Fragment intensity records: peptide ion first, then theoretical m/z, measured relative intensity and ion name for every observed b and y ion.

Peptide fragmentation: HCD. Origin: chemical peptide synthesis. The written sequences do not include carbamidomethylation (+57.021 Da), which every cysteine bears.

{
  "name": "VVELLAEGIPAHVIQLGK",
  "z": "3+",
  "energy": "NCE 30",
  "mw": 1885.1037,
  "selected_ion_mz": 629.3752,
  "mz": [147.113,199.144,204.134,317.218,328.187,397.748,441.271,445.277,481.793,554.355,558.361,566.846,631.367,657.429,666.885,723.427,779.969,794.488,844.491,962.578,1132.684,1261.726,1332.763],
  "rel": [90,460,100,80,320,50,120,60,539,20,90,100,170,50,350,220,140,90,210,999,140,60,30],
  "ion": ["y1","b2","y2","y3","b3","y7^2","b4","y4","y9^2","b5","y5","y11^2","y12^2","y6","y13^2","y14^2","y15^2","y7","y16^2","y9","y11","y12","y13"]
}

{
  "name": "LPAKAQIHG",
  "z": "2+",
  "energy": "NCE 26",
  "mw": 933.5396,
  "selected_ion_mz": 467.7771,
  "mz": [211.144,213.098,282.181,362.709,410.276,411.235,430.261,525.278,609.372,653.373,722.456,724.410,821.463],
  "rel": [70,100,30,40,20,999,150,110,20,80,60,190,100],
  "ion": ["b2","y2","b3","y7^2","b4","y8^2","b8^2","y5","b6","y6","b7","y7","y8"]
}

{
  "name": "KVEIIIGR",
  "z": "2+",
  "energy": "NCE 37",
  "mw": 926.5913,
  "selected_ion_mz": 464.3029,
  "mz": [175.119,228.171,232.140,345.224,357.213,458.309,470.297,571.393,700.435,799.504],
  "rel": [120,50,70,110,40,240,10,340,999,559],
  "ion": ["y1","b2","y2","y3","b3","y4","b4","y5","y6","y7"]
}

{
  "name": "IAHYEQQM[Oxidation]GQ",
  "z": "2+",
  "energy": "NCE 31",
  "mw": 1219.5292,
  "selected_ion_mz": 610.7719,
  "mz": [147.076,204.098,322.187,351.133,371.680,435.709,485.251,509.227,614.293,742.352,870.410,1017.446,1074.467],
  "rel": [699,999,589,360,140,390,200,310,340,509,929,410,390],
  "ion": ["y1","y2","b3","y3","b6^2","b7^2","b4","b8^2","b5","b6","b7","b8","b9"]
}

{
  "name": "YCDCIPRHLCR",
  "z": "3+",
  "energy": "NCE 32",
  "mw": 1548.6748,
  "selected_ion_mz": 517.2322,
  "mz": [175.119,324.101,419.727,439.128,448.234,476.269,556.284,585.293,613.798,693.813],
  "rel": [80,40,160,10,10,50,400,30,769,999],
  "ion": ["y1","b2","y6^2","b3","y3","y7^2","y8^2","y4","y9^2","y10^2"]
}

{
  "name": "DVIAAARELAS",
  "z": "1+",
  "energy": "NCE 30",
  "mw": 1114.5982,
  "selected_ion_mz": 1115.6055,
  "mz": [215.103,328.187,399.224,470.261,541.298,575.315,646.352,697.399,717.389,788.426,826.442,901.510,939.526,1000.579,1010.563],
  "rel": [60,180,270,230,130,60,60,260,60,60,160,40,100,999,440],
  "ion": ["b2","b3","b4","b5","b6","y5","y6","b7","y7","y8","b8","y9","b9","y10","b10"]
}

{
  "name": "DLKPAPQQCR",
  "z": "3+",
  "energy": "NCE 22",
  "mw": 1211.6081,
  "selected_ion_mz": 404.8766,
  "mz": [175.119,229.118,232.108,263.155,311.682,335.150,344.663,357.213,375.711,380.182,428.708,439.740,454.266,463.208,492.756,525.303,549.298,591.267,622.356,688.320,750.414,759.357,856.409],
  "rel": [60,180,40,30,110,230,659,30,80,10,230,10,60,979,949,999,50,280,80,130,50,20,20],
  "ion": ["y1","b2","y3^2","b5^2","b6^2","y2","y5^2","b3","b7^2","y6^2","y7^2","b8^2","b4","y3","y8^2","b5","y9^2","y4","b6","y5","b7","y6","y7"]
}